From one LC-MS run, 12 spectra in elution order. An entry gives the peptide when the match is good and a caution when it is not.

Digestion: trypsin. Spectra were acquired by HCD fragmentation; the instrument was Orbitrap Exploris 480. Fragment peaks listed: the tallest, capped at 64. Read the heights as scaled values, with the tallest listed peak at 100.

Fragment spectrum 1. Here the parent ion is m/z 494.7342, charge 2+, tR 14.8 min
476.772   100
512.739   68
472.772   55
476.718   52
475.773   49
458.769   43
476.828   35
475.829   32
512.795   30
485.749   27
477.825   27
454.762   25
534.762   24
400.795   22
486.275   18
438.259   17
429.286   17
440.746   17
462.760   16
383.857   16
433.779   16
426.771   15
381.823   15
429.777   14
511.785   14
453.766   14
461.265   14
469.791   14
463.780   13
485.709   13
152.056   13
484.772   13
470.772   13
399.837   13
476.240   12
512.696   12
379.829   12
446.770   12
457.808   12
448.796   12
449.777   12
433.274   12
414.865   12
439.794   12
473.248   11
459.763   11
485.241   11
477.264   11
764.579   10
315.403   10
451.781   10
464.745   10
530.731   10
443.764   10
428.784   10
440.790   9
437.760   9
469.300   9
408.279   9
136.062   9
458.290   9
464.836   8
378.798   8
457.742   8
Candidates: none found

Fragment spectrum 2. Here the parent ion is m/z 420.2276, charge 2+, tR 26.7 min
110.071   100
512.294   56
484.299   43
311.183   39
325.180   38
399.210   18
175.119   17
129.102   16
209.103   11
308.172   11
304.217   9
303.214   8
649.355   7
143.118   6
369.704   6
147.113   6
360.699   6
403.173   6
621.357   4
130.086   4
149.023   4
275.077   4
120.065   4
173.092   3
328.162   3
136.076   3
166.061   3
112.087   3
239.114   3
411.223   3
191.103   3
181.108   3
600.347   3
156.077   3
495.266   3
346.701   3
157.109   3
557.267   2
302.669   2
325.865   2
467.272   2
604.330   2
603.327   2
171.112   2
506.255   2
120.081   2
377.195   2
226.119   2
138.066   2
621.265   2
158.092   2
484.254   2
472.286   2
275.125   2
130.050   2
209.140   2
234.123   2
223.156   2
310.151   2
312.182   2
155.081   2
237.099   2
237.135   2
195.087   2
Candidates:
#1 RGGQIHAT - possible, 45%
Labelled peaks: 110.071 -> immonium H, 112.087 -> immonium R-NH3, 120.065 -> y1, 173.092 -> y2-H2O, 181.108 -> internal-HA-CO, 191.103 -> y2, 209.103 -> internal-HA, 310.151 -> y3-H2O, 325.180 -> b6++, 328.162 -> y3, 360.699 -> b7++, 399.210 -> b4, 411.223 -> precursor-H2O++, 484.299 -> a5, 495.266 -> b5-NH3, 512.294 -> b5, 621.357 -> a6, 649.355 -> b6

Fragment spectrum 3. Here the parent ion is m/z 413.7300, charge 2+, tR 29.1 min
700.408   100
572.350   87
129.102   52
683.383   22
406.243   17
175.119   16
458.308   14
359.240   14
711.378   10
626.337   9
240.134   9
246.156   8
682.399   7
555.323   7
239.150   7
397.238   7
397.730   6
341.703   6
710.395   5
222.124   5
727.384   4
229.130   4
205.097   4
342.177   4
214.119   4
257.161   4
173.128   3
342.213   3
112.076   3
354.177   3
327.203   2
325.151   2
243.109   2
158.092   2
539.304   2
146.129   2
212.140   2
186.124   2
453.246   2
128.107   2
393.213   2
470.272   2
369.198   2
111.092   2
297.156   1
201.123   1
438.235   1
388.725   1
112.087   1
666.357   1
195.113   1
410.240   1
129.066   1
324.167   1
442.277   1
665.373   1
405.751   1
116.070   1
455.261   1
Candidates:
#1 VTSGLGHR - likely, 80%
Labelled peaks: 112.087 -> immonium R-NH3, 158.092 -> y1-NH3, 173.128 -> a2, 175.119 -> y1, 201.123 -> b2, 369.198 -> y3, 539.304 -> y5, 626.337 -> y6, 727.384 -> y7

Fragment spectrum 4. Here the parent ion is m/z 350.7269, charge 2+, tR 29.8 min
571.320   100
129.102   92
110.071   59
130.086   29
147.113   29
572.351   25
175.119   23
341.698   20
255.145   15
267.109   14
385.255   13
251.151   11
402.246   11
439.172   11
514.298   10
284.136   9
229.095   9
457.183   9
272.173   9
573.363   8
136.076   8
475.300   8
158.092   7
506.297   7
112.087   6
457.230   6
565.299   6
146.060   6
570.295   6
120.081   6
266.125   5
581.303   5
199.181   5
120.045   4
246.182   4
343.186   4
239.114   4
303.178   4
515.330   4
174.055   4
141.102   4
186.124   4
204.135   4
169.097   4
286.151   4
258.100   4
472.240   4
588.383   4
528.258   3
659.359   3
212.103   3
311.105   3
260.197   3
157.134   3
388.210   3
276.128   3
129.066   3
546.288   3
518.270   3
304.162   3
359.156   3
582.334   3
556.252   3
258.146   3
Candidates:
#1 KGIVGAR - probable, 85%
PTMs: none | Calculated mass: 699.4392 Da | Explained intensity: 13% | Bond coverage: 5 of 6
Labelled peaks: 112.087 -> immonium R-NH3, 158.092 -> y1-NH3, 169.097 -> b2-NH3, 175.119 -> y1, 186.124 -> b2, 286.151 -> y3-NH3, 303.178 -> y3, 402.246 -> y4, 515.330 -> y5, 572.351 -> y6

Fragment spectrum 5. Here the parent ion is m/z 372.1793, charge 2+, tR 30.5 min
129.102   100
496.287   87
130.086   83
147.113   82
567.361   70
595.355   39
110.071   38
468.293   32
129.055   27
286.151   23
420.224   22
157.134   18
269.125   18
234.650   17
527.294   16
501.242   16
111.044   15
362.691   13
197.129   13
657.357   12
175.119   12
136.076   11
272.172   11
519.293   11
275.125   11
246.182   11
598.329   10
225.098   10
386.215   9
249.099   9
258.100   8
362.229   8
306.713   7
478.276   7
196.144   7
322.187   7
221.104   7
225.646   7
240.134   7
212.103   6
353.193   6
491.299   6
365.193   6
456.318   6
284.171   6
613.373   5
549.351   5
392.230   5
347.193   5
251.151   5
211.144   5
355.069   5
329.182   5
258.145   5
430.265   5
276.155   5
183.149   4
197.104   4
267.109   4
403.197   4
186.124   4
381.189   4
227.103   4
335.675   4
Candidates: no peptide assigned

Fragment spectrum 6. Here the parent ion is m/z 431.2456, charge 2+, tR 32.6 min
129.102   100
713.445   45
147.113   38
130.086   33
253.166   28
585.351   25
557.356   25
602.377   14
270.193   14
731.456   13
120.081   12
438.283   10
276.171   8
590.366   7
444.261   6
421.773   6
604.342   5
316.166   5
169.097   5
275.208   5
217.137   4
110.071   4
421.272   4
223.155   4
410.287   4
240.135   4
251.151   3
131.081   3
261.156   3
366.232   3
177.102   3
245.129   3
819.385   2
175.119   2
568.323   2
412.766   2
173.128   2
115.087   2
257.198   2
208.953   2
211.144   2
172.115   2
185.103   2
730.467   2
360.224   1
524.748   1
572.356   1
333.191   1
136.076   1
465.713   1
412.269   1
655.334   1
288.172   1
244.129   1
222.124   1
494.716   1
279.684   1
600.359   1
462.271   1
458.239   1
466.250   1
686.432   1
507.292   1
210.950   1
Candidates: no confident match

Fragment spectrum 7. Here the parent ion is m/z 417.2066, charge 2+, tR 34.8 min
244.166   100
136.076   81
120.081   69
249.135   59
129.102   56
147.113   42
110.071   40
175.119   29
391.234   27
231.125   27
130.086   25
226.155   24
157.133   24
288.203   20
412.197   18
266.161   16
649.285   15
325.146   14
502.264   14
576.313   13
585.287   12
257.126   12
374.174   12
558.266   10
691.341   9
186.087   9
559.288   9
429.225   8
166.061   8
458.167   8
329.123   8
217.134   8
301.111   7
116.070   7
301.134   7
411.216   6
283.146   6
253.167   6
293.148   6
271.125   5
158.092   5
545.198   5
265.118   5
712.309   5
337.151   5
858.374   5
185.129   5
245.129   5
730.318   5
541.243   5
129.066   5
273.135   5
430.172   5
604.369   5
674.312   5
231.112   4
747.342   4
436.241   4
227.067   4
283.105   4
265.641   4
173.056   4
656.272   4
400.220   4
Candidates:
#1 ALPM[Oxidation]EEK - unlikely, 30%
#2 ALEEM[Oxidation]PK - unlikely, 25%
More than one sequence is compatible with the scan.
Labelled peaks (best match): 129.102 -> y1-H2O, 130.086 -> y1-NH3, 147.113 -> y1, 157.133 -> a2, 185.129 -> b2, 293.148 -> y5-CH4SO++, 325.146 -> y5++, 558.266 -> b5, 585.287 -> y5-CH4SO, 649.285 -> y5

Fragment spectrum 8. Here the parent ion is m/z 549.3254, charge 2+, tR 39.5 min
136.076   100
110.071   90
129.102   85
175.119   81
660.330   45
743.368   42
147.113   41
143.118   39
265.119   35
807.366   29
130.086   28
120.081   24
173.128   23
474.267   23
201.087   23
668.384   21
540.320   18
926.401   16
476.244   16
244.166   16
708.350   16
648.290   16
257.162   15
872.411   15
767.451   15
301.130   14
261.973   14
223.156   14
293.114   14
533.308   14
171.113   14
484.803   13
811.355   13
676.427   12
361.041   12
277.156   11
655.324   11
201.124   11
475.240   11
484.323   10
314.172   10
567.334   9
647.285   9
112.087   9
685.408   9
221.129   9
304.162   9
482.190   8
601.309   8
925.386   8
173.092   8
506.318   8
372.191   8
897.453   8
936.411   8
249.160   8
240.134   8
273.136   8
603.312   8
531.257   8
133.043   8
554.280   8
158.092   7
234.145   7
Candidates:
#1 EAIVTGRPVR - likely, 80%
Labelled peaks: 112.087 -> immonium R-NH3, 158.092 -> y1-NH3, 173.092 -> a2, 175.119 -> y1, 201.087 -> b2, 257.162 -> y2-NH3, 314.172 -> b3, 484.803 -> y9++, 540.320 -> precursor-H2O++, 567.334 -> y5-NH3, 668.384 -> y6-NH3, 685.408 -> y6, 767.451 -> y7-NH3

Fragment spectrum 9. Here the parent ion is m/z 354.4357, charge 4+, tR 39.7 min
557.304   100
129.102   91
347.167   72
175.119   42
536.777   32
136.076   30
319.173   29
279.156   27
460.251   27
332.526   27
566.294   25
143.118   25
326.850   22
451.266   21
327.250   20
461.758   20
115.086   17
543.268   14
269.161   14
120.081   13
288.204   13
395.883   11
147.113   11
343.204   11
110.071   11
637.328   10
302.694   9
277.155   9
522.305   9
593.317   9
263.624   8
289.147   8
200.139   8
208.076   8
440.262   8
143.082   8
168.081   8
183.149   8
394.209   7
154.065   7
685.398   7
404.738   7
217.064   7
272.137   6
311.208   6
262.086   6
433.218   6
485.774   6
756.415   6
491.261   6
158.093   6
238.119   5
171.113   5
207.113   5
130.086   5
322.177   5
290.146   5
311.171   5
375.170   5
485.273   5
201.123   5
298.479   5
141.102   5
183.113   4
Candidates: none found
Some peaks fit a peptide that may have been co-isolated: M[Oxidation]NIKPLGDR [z=3] - 175.119 -> y1, 262.086 -> b2, 290.146 -> y2, 347.167 -> y3, 375.170 -> b3, 460.251 -> y4, 557.304 -> y5, 685.398 -> y6

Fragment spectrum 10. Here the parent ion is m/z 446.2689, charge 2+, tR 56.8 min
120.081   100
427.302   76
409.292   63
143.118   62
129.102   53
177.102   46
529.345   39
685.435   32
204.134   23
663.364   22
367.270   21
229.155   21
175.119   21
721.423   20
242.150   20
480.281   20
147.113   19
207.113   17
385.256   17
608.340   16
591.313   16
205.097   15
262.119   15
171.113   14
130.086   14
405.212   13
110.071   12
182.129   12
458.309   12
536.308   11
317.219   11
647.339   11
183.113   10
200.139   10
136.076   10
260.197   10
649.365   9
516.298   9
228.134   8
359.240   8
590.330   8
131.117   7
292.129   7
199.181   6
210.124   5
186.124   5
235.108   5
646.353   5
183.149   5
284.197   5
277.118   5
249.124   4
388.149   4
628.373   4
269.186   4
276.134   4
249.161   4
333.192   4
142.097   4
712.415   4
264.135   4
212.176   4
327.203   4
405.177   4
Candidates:
#1 GLIQYIGK - probable, 95%
PTMs: none | Calculated mass: 890.5226 Da | Explained intensity: 29% | Bond coverage: 6 of 7
Labelled peaks: 129.102 -> y1-H2O, 130.086 -> y1-NH3, 136.076 -> immonium Y, 143.118 -> a2, 147.113 -> y1, 171.113 -> b2, 186.124 -> y2-H2O, 204.134 -> y2, 284.197 -> b3, 317.219 -> y3, 405.212 -> internal-IQY, 480.281 -> y4, 591.313 -> y5-NH3, 608.340 -> y5, 721.423 -> y6

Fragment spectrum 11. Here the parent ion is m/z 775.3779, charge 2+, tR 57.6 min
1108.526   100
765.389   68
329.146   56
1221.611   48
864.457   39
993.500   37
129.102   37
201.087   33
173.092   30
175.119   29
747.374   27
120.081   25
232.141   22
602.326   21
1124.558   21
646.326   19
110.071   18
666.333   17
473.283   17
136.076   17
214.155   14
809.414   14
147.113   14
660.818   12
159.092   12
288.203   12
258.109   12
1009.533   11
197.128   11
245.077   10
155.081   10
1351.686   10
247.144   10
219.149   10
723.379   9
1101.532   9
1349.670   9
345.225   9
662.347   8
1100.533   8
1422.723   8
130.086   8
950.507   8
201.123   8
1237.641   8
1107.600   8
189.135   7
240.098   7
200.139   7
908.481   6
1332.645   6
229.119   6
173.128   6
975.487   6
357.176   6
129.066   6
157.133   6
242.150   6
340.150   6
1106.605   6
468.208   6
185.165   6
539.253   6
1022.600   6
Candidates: not identified

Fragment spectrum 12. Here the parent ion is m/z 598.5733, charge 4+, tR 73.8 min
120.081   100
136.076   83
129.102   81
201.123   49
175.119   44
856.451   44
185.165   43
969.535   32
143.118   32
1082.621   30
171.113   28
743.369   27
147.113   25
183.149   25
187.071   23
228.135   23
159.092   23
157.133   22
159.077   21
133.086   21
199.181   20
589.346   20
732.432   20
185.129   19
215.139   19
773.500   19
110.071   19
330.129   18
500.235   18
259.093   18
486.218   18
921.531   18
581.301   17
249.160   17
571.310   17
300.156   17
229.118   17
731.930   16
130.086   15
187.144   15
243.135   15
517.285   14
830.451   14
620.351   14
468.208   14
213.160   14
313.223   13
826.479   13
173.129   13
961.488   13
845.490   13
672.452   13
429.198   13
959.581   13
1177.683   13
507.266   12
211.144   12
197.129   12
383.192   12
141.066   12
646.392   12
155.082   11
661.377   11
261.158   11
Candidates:
#1 GEETSTNPIATIFAWTGALKKR - probable, 90%
PTMs: none | Calculated mass: 2390.2594 Da | Explained intensity: 23% | Bond coverage: 7 of 21
Labelled peaks: 120.081 -> immonium F, 159.077 -> a2, 159.092 -> immonium W, 175.119 -> y1, 187.071 -> b2, 313.223 -> internal-ALK, 589.346 -> y10++, 672.452 -> y6, 731.930 -> y13++, 732.432 -> y13++ M+1, 773.500 -> y7, 959.581 -> y8, 1177.683 -> y10